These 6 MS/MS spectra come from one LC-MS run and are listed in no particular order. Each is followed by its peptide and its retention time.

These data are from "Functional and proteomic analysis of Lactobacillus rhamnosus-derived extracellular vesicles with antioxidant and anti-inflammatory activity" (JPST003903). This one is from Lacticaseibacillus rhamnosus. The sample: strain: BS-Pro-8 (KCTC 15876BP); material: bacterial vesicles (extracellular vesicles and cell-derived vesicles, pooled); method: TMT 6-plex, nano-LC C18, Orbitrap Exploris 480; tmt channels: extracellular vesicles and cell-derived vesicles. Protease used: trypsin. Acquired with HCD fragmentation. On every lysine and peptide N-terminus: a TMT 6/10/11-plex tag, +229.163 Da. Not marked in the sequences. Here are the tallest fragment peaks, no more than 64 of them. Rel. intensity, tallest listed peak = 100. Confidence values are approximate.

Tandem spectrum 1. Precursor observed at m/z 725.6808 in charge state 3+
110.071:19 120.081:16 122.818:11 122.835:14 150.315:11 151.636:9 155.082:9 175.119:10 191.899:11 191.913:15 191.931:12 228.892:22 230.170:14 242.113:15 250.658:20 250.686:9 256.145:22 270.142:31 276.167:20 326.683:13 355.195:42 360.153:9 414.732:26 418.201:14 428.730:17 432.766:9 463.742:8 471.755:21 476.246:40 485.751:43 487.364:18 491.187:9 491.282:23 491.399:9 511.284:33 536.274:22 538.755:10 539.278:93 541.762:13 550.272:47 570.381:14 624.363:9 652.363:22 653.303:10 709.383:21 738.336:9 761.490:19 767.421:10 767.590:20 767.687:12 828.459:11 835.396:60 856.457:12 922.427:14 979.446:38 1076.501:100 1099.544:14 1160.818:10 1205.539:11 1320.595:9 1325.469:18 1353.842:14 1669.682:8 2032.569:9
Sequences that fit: {"N(deam)GHIGFNEPGSPFDAETR": 0.95}
Identified fragments:
| m/z | ion |
|---|---|
| 175.12 | y1 |
| 276.17 | y2 |
| 476.25 | y4 |
| 738.34 | y6 |
| 835.40 | y7 |
| 418.20 | y7^2 |
| 922.43 | y8 |
| 979.45 | y9 |
| 1076.50 | y10 |
| 538.76 | y10^2 |
| 1205.54 | y11 |
| 539.28 | b3 |
| 270.14 | b3^2 |
| 652.36 | b4 |
| 326.68 | b4^2 |
| 709.38 | b5 |
| 355.20 | b5^2 |
| 856.46 | b6 |
| 428.73 | b6^2 |
| 485.75 | b7^2 |
| 1099.54 | b8 |
| 550.27 | b8^2 |
| 541.76 | b8-NH3^2 |
| 511.28 | a3 |
| 624.36 | a4 |
| 828.46 | a6 |
| 155.08 | int. PG |
| 242.11 | int. PGS |
| 360.15 | int. PFD |
| 110.07 | imm(H) |
| 120.08 | imm(F) |
| 230.17 | cleaved tag |
Recorded at 92.0 min

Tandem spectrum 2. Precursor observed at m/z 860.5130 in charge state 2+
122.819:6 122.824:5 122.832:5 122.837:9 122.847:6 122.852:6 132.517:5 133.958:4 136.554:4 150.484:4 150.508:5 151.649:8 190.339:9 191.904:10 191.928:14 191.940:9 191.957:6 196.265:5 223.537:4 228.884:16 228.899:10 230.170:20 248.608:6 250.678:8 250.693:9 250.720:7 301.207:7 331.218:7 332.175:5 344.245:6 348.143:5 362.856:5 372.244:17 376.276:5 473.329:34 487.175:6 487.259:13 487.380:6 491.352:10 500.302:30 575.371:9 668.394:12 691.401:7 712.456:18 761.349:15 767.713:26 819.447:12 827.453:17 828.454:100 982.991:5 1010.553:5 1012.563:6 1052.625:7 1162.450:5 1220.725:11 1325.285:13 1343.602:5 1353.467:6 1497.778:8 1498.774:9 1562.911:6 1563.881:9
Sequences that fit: {"AAQPAPAATPAAPK": 0.99}
Identified fragments:
| m/z | ion |
|---|---|
| 376.28 | y1 |
| 473.33 | y2 |
| 712.46 | y5 |
| 1052.63 | y9 |
| 1220.73 | y11 |
| 301.21 | b1 |
| 372.24 | b2 |
| 500.30 | b3 |
| 668.39 | b5 |
| 344.25 | a2 |
| 230.17 | cleaved tag |
Recorded at 53.1 min

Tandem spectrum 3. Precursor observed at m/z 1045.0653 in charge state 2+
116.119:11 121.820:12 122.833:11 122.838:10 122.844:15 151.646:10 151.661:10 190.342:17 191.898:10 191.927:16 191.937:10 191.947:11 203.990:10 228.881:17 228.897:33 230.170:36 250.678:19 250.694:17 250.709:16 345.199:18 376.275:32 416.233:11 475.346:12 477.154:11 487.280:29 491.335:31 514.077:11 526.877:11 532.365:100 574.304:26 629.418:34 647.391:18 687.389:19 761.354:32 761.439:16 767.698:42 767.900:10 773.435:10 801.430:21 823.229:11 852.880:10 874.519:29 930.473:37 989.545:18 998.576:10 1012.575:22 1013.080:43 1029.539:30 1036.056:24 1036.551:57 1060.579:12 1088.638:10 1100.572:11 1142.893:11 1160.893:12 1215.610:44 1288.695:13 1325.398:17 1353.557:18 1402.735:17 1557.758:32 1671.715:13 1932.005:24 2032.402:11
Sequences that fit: {"DAASLNEVADLNN(deam)GVK": 0.99}
Identified fragments:
| m/z | ion |
|---|---|
| 376.28 | y1 |
| 475.35 | y2 |
| 532.37 | y3 |
| 647.39 | y4 |
| 761.44 | y5 |
| 874.52 | y6 |
| 989.55 | y7 |
| 1060.58 | y8 |
| 1288.70 | y10 |
| 1402.74 | y11 |
| 345.20 | b1 |
| 416.23 | b2 |
| 574.30 | b4 |
| 687.39 | b5 |
| 801.43 | b6 |
| 930.47 | b7 |
| 1029.54 | b8 |
| 1100.57 | b9 |
| 1215.61 | b10 |
| 1557.76 | b13 |
| 773.44 | a6 |
| 1036.06 | parent-H2O^2 |
| 1036.55 | parent-NH3^2 |
| 230.17 | cleaved tag |
Recorded at 110.1 min

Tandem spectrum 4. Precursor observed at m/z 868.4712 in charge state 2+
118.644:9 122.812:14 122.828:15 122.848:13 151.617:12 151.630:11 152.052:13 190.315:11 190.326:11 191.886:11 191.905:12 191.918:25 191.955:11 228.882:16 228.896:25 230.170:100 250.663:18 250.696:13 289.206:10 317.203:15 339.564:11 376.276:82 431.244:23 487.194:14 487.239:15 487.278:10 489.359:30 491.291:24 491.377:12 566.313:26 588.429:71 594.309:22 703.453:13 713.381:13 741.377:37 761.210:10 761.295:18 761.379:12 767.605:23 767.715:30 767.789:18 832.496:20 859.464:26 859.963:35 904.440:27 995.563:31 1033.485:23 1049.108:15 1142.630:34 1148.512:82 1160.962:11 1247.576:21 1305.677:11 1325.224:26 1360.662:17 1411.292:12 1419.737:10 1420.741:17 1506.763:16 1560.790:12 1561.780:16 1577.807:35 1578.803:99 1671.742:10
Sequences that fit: {"SNYFYEN(deam)VLK": 0.99}
Identified fragments:
| m/z | ion |
|---|---|
| 376.28 | y1 |
| 489.36 | y2 |
| 588.43 | y3 |
| 703.45 | y4 |
| 832.50 | y5 |
| 995.56 | y6 |
| 1142.63 | y7 |
| 1419.74 | y9 |
| 317.20 | b1 |
| 431.24 | b2 |
| 594.31 | b3 |
| 741.38 | b4 |
| 904.44 | b5 |
| 1033.49 | b6 |
| 1148.51 | b7 |
| 1247.58 | b8 |
| 1360.66 | b9 |
| 289.21 | a1 |
| 566.31 | a3 |
| 713.38 | a4 |
| 859.46 | parent-H2O^2 |
| 859.96 | parent-NH3^2 |
| 230.17 | cleaved tag |
Recorded at 120.7 min

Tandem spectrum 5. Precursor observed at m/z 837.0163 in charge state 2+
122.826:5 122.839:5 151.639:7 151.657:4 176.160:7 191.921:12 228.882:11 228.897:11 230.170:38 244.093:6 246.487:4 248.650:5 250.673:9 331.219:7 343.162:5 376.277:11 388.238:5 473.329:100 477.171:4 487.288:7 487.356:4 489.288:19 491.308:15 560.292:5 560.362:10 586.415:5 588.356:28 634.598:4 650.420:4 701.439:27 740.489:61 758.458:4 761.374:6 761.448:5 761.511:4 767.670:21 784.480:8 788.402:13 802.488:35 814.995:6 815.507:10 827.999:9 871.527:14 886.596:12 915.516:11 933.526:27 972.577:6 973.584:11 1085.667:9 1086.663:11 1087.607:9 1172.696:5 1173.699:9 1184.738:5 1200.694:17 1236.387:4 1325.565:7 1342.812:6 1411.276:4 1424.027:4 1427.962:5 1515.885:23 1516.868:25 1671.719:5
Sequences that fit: {"TGTVLTMPGLPK": 0.90}
Identified fragments:
| m/z | ion |
|---|---|
| 376.28 | y1 |
| 473.33 | y2 |
| 586.42 | y3 |
| 740.49 | y5 |
| 871.53 | y6 |
| 972.58 | y7 |
| 1085.67 | y8 |
| 1184.74 | y9 |
| 1342.81 | y11 |
| 331.22 | b1 |
| 388.24 | b2 |
| 489.29 | b3 |
| 588.36 | b4 |
| 701.44 | b5 |
| 802.49 | b6 |
| 933.53 | b7 |
| 1087.61 | b9 |
| 1200.69 | b10 |
| 784.48 | b6-H2O |
| 915.52 | b7-H2O |
| 560.36 | a4 |
| 1172.70 | a10 |
| 828.00 | parent-H2O^2 |
| 230.17 | cleaved tag |
| 1086.66 | y8 M+1 |
Recorded at 122.6 min

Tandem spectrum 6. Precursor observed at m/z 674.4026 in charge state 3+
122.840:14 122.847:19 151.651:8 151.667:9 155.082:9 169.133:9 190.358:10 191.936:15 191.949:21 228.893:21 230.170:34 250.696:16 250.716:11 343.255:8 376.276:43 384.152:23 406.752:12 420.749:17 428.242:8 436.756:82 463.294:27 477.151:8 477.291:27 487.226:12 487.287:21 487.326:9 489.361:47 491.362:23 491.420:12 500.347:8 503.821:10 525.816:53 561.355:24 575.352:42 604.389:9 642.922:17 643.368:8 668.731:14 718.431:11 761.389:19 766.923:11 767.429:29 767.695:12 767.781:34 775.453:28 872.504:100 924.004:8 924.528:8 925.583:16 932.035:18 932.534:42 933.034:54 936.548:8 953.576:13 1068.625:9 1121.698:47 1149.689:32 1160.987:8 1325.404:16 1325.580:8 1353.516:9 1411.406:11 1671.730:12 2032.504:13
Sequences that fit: {"GVRPNSLPVPGNDLK": 0.99}
Identified fragments:
| m/z | ion |
|---|---|
| 376.28 | y1 |
| 489.36 | y2 |
| 604.39 | y3 |
| 718.43 | y4 |
| 775.45 | y5 |
| 872.50 | y6 |
| 436.76 | y6^2 |
| 1068.63 | y8 |
| 420.75 | b6^2 |
| 953.58 | b7 |
| 477.29 | b7^2 |
| 525.82 | b8^2 |
| 1149.69 | b9 |
| 575.35 | b9^2 |
| 766.92 | b13^2 |
| 428.24 | y6-NH3^2 |
| 936.55 | b7-NH3 |
| 925.58 | a7 |
| 1121.70 | a9 |
| 668.73 | parent-NH3^3 |
| 155.08 | int. PG |
| 384.15 | int. PGND |
| 230.17 | cleaved tag |
Recorded at 84.8 min